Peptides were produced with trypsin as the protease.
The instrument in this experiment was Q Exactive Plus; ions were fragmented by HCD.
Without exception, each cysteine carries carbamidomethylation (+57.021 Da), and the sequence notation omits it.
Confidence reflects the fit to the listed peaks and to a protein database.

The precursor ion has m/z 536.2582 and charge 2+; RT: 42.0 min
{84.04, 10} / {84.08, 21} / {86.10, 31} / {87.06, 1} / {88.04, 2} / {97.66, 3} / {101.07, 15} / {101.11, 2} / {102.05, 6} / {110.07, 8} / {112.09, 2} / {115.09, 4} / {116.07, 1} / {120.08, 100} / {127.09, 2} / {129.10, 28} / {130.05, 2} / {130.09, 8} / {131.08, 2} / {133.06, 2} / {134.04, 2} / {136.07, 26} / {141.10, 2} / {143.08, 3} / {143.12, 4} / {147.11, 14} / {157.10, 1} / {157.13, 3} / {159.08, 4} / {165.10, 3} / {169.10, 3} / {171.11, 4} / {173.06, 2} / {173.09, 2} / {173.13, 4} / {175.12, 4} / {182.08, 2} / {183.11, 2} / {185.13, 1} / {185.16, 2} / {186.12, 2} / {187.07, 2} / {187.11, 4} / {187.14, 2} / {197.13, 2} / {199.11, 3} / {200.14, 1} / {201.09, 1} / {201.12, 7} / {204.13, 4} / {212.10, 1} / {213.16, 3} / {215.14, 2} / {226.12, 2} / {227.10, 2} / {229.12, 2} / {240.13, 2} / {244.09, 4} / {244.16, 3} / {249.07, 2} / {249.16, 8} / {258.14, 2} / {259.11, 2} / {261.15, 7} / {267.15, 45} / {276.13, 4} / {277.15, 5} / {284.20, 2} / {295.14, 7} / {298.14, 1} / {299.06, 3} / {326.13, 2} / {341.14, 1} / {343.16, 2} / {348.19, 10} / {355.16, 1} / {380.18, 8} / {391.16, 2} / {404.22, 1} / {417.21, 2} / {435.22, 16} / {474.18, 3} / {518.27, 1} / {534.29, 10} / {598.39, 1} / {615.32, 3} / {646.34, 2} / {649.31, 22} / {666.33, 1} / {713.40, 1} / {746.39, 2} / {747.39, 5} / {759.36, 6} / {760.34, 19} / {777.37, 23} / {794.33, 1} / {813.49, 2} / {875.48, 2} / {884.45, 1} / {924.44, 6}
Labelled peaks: 84.04 is imm Q-17; 84.08 is imm K-17; 101.07 is imm Q; 101.11 is imm K; 120.08 is imm F; 129.10 is y1-18; 130.09 is y1-17; 147.11 is y1; 186.12 is y2-18; 187.11 is y2-17; 204.13 is y2; 244.09 is int. QN[Deamidated]; 261.15 is y3; 267.15 is a2; 276.13 is int. FQ; 295.14 is b2; 343.16 is int. QN[Deamidated]V; 348.19 is y4; 380.18 is y8-18^2; 391.16 is int. FQN[Deamidated]; 417.21 is y5-18; 435.22 is y5; 534.29 is y6; 649.31 is y7; 759.36 is y8-18; 760.34 is y8-17; 777.37 is y8; 794.33 is b7-17; 924.44 is y9
Assignment: FFQN[Deamidated]VSSGGK
Confidence in the match: 0.99
Other possibilities: none found
Molecular formula: C48H70N12O16; Matched intensity: 63%; Measured neutral mass: 1070.502 Da